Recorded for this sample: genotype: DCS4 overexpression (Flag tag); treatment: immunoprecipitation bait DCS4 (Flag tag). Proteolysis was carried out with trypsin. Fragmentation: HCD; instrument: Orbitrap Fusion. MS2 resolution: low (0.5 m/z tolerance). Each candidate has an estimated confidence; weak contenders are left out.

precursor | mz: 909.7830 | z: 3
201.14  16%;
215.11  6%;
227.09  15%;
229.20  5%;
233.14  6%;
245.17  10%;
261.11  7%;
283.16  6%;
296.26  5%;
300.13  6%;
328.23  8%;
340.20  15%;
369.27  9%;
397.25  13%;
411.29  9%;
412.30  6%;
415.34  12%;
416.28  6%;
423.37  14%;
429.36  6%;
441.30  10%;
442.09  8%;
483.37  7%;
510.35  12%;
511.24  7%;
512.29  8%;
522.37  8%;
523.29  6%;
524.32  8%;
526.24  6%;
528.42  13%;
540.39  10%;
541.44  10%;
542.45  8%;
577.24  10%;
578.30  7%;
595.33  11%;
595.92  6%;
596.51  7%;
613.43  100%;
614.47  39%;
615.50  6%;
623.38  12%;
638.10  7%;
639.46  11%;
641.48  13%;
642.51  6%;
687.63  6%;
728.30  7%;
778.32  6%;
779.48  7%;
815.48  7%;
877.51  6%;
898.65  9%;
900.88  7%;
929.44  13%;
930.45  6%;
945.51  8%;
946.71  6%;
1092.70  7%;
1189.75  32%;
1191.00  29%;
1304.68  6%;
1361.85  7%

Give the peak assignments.
y2 (245.17), y5 (613.43), y6 (728.30), y7 (815.48), y8 (929.44), y9 (1092.70), y10 (1189.75), y11 (1304.68), b2 (201.14), b4 (415.34), b5 (528.42), b6 (641.48), b10²⁺ (541.44), b4-H2O (397.25), b5-H2O (510.35), b6-H2O (623.38), y10²⁺ or y5-H2O (595.33), y5+i (614.47), b6+i (642.51), y8+i (930.45)

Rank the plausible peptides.
SLVDLLPEITVVSGDPYNSDPRDPE
Probability correct: 0.99
Competing matches: nothing close

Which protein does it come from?
Magnesium-chelatase subunit ChlI-2, chloroplastic (CHLI2, Q5XF33), residues 125 to 149; the same sequence is also encoded elsewhere (other genes: 1).

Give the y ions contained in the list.
y2, y5, y6, y7, y8, y9, y10 and y11.